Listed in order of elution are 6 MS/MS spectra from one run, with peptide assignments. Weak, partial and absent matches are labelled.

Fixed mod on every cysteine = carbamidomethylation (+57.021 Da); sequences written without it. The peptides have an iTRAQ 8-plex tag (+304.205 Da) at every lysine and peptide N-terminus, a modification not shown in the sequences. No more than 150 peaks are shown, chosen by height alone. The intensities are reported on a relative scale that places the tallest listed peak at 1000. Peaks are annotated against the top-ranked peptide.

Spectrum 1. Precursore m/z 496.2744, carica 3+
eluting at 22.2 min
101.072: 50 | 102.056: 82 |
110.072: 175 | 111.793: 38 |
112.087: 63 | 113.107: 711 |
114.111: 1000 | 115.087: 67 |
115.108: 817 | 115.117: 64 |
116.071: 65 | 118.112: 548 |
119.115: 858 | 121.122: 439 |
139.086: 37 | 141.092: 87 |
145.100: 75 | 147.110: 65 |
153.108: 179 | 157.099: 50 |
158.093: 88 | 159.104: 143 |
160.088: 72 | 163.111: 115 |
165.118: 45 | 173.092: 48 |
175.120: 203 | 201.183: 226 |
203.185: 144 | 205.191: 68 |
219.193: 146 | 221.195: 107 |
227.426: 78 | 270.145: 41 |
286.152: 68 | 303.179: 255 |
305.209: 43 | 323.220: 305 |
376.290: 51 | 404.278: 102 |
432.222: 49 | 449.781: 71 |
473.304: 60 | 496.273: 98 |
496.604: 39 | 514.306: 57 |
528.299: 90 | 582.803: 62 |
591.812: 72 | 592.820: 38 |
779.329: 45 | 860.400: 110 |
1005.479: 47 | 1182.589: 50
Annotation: none made
Match: unassigned

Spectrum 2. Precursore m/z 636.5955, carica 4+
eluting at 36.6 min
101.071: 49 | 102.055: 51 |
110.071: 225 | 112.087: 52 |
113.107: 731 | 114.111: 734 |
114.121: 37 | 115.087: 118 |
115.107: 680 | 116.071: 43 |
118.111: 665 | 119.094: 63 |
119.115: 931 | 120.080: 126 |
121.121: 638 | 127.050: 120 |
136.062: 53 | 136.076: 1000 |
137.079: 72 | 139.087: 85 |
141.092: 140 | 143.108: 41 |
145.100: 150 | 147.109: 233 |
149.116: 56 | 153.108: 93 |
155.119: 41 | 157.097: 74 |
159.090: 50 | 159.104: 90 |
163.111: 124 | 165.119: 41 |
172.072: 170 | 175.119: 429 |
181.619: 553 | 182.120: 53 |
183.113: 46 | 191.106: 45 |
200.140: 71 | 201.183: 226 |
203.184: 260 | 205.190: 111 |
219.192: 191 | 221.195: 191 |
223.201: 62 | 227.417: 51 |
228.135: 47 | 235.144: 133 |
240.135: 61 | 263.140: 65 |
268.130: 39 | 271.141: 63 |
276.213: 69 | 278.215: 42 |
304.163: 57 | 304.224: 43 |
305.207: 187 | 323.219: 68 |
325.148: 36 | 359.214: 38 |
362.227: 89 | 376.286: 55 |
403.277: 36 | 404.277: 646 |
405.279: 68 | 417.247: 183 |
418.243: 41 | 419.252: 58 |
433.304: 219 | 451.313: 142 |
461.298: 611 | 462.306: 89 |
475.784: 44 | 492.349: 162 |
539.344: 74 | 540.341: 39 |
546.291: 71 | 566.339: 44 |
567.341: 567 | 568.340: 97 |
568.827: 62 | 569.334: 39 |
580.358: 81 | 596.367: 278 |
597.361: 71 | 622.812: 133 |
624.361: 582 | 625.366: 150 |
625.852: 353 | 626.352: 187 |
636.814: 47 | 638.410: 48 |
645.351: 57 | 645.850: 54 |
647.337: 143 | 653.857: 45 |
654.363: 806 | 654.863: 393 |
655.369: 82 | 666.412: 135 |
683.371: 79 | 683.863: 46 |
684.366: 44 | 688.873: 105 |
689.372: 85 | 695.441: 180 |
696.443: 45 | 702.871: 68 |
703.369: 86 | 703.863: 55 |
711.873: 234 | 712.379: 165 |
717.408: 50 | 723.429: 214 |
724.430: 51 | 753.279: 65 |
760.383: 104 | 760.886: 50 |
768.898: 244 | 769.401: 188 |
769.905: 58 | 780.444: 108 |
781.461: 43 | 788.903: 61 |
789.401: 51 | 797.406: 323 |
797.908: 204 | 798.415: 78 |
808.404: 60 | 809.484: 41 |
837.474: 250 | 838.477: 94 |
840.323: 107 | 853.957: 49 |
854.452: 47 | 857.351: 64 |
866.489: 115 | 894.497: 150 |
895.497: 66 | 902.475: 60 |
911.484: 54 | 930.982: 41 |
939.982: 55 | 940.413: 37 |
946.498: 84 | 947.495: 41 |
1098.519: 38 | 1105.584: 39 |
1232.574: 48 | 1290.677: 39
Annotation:
- 175.119: y1 +R
- 304.163: y2 +E
- 417.247: y3 +L
- 546.291: y4 +E
- 647.337: y5 +T
- 625.852: y8++ +GNK
- 404.277: b1 +V
- 567.341: b2 +Y
- 666.412: b3 +V
- 930.982: y14-NH3++
- 376.286: a1
- 539.344: a2
- 638.410: a3
- 102.055: imm(E)
- 112.087: imm(R-NH3)
- 136.076: imm(Y)
- 113.107: reporter
- 114.111: reporter
- 114.121: reporter
- 115.107: reporter
- 118.111: reporter
- 119.115: reporter
- 121.121: reporter
- 137.079: imm(Y) 13C
- 405.279: b1 13C
- 568.340: b2 13C
- 626.352: y8++ 13C
Match: VYVDNLGNNGNKTELER
Estimated probability: 95%

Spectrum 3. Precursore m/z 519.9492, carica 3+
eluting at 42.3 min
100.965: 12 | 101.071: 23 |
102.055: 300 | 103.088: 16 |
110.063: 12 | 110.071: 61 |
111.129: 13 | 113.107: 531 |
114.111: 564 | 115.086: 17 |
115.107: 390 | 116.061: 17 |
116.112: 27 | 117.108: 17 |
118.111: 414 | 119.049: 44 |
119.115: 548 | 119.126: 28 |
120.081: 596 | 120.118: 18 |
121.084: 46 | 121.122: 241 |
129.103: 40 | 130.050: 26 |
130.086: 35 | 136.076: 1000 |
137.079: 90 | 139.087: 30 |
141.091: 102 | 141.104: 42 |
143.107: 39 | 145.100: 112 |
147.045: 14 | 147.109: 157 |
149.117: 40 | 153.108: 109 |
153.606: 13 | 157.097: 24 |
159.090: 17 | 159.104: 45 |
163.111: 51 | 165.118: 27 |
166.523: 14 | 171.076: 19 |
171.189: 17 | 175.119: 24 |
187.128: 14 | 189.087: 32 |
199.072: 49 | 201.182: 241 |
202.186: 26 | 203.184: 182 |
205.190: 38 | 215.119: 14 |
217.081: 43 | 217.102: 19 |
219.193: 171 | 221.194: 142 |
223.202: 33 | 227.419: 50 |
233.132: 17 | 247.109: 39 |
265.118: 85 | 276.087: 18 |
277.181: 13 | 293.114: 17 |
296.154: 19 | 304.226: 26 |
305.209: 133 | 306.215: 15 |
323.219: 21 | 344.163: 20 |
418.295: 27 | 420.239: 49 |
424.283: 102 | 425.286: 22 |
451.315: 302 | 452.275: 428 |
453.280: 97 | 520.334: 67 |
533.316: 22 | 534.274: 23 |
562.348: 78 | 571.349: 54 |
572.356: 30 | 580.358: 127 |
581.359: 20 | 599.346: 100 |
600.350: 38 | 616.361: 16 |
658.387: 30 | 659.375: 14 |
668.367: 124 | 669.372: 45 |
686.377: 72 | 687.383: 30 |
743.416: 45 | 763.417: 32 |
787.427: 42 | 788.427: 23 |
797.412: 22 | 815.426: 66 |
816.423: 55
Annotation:
- 451.315: y1 +K
- 580.358: y2 +E
- 743.416: y3 +Y
- 452.275: b1 +F
- 599.346: b2 +F
- 686.377: b3 +S
- 815.426: b4 +E
- 562.348: y2-H2O
- 668.367: b3-H2O
- 797.412: b4-H2O
- 424.283: a1
- 571.349: a2
- 658.387: a3
- 787.427: a4
- 189.087: internal-SE-CO
- 199.072: internal-SE-H2O
- 217.081: internal-SE
- 265.118: internal-EY-CO
- 293.114: internal-EY
- 102.055: imm(E)
- 136.076: imm(Y)
- 305.209: tag ion
- 113.107: reporter
- 114.111: reporter
- 115.107: reporter
- 116.112: reporter
- 117.108: reporter
- 118.111: reporter
- 119.115: reporter
- 120.118: reporter
- 121.122: reporter
- 137.079: imm(Y) 13C
- 306.215: tag ion 13C
- 425.286: a1 13C
- 453.280: b1 13C
- 572.356: a2 13C
- 581.359: y2 13C
- 600.350: b2 13C
- 669.372: b3-H2O 13C
- 687.383: b3 13C
- 788.427: a4 13C
- 816.423: b4 13C
Match: FFSEYEK
Estimated probability: 85%

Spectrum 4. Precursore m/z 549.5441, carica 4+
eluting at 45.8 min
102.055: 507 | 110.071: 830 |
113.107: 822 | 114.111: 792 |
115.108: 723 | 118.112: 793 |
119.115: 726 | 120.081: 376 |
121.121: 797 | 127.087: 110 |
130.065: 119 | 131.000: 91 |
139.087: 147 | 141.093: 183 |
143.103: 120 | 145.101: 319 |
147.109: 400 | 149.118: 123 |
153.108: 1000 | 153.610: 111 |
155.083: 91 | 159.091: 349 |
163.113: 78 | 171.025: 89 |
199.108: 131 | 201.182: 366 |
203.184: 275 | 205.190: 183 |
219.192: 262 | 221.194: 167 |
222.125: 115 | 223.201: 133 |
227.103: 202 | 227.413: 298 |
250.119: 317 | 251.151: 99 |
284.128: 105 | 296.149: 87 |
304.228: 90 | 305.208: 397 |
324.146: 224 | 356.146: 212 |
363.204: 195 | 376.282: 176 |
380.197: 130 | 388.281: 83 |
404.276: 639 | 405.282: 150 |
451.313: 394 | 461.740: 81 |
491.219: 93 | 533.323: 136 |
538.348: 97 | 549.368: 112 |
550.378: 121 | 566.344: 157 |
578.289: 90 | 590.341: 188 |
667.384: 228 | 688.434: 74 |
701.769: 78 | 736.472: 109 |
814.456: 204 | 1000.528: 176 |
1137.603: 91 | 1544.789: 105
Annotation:
- 451.313: y1 +K
- 566.344: y2 +D
- 667.384: y3 +T
- 814.456: y4 +F
- 1000.528: y5 +W
- 1137.603: y6 +H
- 404.276: b1 +V
- 533.323: b2 +E
- 590.341: b3 +G
- 376.282: a1
- 102.055: imm(E)
- 110.071: imm(H)
- 159.091: imm(W)
- 113.107: reporter
- 114.111: reporter
- 115.108: reporter
- 118.112: reporter
- 119.115: reporter
- 121.121: reporter
- 405.282: b1 13C
Match: VEGPEEIHWFTDK
Estimated probability: 99%

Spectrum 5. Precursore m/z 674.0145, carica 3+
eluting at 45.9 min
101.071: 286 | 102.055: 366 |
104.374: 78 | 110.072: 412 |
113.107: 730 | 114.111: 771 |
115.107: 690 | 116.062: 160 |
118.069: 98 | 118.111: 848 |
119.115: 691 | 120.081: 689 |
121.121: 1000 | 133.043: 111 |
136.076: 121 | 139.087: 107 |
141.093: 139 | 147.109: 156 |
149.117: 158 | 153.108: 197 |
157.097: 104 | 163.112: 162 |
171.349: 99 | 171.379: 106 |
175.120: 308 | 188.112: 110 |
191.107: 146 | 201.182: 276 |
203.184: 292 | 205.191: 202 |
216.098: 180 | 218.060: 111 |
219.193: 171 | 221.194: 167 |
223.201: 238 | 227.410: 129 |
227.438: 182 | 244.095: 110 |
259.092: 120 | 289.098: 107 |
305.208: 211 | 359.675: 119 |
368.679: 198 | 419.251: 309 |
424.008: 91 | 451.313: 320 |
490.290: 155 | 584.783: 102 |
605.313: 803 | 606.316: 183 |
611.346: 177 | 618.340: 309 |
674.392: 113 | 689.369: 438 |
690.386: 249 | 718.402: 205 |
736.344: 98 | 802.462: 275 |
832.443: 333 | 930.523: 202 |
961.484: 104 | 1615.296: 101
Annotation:
- 175.120: y1 +R
- 618.340: y5
- 689.369: y6 +A
- 802.462: y7 +L
- 930.523: y8 +Q
- 419.251: b1 +N
- 490.290: b2 +A
- 605.313: b3 +D
- 718.402: b4 +I
- 832.443: b5 +N
- 961.484: b6 +E
- 101.071: imm(Q)
- 102.055: imm(E)
- 133.043: imm(C(cam))
- 113.107: reporter
- 114.111: reporter
- 115.107: reporter
- 118.111: reporter
- 119.115: reporter
- 121.121: reporter
- 606.316: b3 13C
Match: NADINEEQLAGCILR
Estimated probability: 99%

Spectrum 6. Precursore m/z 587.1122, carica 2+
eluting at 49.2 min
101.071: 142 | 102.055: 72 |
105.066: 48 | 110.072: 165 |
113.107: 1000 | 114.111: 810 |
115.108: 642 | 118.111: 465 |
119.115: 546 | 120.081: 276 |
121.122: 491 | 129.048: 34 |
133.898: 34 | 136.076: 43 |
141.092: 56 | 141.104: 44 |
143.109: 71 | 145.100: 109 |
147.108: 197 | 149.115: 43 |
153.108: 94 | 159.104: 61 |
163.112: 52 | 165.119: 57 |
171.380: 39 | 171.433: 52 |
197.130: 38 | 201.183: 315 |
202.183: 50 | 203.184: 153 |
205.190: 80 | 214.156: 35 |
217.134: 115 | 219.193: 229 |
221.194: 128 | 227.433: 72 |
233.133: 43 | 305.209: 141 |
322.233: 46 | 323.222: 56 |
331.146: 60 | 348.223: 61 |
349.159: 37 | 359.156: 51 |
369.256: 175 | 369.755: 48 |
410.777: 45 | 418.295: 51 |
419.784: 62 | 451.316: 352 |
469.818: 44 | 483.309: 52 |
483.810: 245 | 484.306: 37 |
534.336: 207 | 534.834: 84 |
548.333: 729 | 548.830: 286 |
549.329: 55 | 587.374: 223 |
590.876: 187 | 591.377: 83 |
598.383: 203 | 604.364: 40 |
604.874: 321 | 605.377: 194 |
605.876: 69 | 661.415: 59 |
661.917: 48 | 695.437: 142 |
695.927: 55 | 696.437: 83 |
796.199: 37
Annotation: none made
Match: no reliable match

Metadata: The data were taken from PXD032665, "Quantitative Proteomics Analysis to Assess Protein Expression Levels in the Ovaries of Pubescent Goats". The specimen is from Capra hircus. Sample details: strain: Anhui white goat; material: ovary; itraq mix: prepubertal and pubertal ovaries. Protein cleavage by trypsin. The mass spectrometer was Q Exactive HF.